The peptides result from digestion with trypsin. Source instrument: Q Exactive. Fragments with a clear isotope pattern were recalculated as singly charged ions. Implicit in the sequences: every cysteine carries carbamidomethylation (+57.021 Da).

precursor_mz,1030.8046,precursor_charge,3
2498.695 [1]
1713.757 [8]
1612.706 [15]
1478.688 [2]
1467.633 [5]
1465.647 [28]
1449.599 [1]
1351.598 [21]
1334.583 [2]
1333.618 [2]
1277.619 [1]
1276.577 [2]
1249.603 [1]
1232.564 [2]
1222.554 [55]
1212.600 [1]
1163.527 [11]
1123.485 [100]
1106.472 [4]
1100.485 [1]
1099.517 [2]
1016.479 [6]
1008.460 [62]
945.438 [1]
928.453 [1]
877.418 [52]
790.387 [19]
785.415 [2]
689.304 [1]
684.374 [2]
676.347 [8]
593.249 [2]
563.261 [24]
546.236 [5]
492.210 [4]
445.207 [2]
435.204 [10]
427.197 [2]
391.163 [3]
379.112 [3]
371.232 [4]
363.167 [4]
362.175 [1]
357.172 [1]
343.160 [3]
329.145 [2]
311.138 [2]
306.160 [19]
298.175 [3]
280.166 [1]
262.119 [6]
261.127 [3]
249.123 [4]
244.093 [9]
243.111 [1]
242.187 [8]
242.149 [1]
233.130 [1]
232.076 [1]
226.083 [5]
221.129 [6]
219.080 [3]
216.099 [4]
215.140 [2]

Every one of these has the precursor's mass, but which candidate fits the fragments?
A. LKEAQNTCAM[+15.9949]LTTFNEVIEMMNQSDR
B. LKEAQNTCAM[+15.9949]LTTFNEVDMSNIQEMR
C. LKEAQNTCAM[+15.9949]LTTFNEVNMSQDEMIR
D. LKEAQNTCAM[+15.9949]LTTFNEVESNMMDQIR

Selected: B, LKEAQNTCAM[+15.9949]LTTFNEVDMSNIQEMR. Match counts for b and y ions: 15 for A, 21 for B, 15 for C and 15 for D.

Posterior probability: 99%
Fragment assignments:
* 215.140 = internal LT
* 216.099 = internal NT
* 219.080 = internal AM[+15.9949]
* 221.129 = internal TF-CO
* 226.083 = internal NE-H2O
* 232.076 = internal CA
* 233.130 = internal M[+15.9949]L-CO
* 242.149 = internal IQ
* 242.187 = b2
* 243.111 = internal QN
* 244.093 = internal NE
* 249.123 = internal TF
* 261.127 = internal M[+15.9949]L
* 262.119 = internal FN
* 306.160 = y2
* 329.145 = internal EAQ
* 343.160 = internal NEV
* 362.175 = internal M[+15.9949]LT
* 363.167 = internal TFN
* 371.232 = b3
* 379.112 = internal CAM[+15.9949]
* 391.163 = internal FNE
* 435.204 = y3
* 492.210 = internal TFNE
* 546.236 = y4-NH3
* 563.261 = y4
* 676.347 = y5
* 684.374 = b6
* 785.415 = b7
* 790.387 = y6
* 877.418 = y7
* 945.438 = b8
* 1008.460 = y8
* 1016.479 = b9
* 1099.517 = b10-CH4SO
* 1106.472 = y9-NH3
* 1123.485 = y9
* 1163.527 = b10
* 1212.600 = b11-CH4SO
* 1222.554 = y10
* 1334.583 = y11-NH3
* 1351.598 = y11
* 1465.647 = y12
* 1478.688 = b13
* 1612.706 = y13
* 1713.757 = y14